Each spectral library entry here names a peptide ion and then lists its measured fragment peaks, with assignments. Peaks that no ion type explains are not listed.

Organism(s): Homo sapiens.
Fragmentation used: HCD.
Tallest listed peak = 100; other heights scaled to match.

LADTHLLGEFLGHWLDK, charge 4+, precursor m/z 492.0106
110.07	67	imm H
120.08	80	imm F
129.10	22	y1-H2O
130.09	29	y1-NH3
147.11	28	y1
157.13	39	a2
159.09	11	imm W
167.09	11	internal GH-CO
185.13	15	b2
187.07	14	internal AD
195.09	35	internal GH
223.16	10	internal HL-CO
239.11	22	internal TH
251.15	15	internal HL
262.14	37	y2
308.17	11	internal LGH
324.15	14	internal HW
334.14	10	internal GEF
336.13	9	internal DTH-H2O
349.68	19	y5++
352.20	15	internal THL
354.14	28	internal DTH
375.22	17	y3
378.19	14	y6++
381.17	39	internal GHW
425.18	27	internal ADTH
434.74	10	y7++
467.22	22	internal DTHL
494.25	21	internal LGHW
508.27	11	y8++
510.27	24	a5
522.28	11	y13+++
538.26	43	b5
561.30	52	y4
601.30	15	y10++
617.98	13	y16+++
651.35	34	b6
657.85	13	y11++
698.36	22	y5
714.39	8	y12++
755.38	100	y6
868.47	34	y7
1015.53	14	y8
1201.60	12	y10
Probability correct: 0.99

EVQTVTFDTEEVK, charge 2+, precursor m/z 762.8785
120.08	37	imm F
129.10	47	y1-H2O
130.09	26	y1-NH3
147.11	51	y1
201.12	100	a2
211.11	34	b2-H2O
229.12	26	b2
246.18	33	y2
329.18	15	a3
339.17	65	b3-H2O
357.18	36	b3
357.21	20	y3-H2O
360.14	20	internal TEE
364.15	17	internal TFD
375.22	23	y3
440.21	54	b4-H2O
475.16	19	internal DTEE
504.27	26	y4
605.31	52	y5
639.81	22	y11-H2O++
720.34	45	y6
Probability correct: 0.99

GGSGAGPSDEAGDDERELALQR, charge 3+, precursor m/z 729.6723
127.09	8	internal GP-CO
145.06	10	internal GS
155.08	9	internal GP
175.12	41	y1
184.07	9	b3-H2O
202.08	7	b3
203.07	7	internal SD
241.10	16	b4-H2O
312.13	27	b5-H2O
369.15	28	b6-H2O
443.27	9	y7++
487.30	8	y4
498.79	10	y8-H2O++
507.79	61	y8++
565.31	23	y9++
600.38	11	y5
651.33	18	y11++
686.85	50	y12++
742.37	12	y13-H2O++
751.37	43	y13++
808.88	22	y14++
852.40	25	y15++
891.92	7	y16-H2O++
900.93	73	y16++
920.93	9	y17-NH3++
929.44	74	y17++
929.94	100	y17++ isotope
964.96	10	y18++
965.47	15	y18++ isotope
1014.58	15	y8
Probability correct: 0.99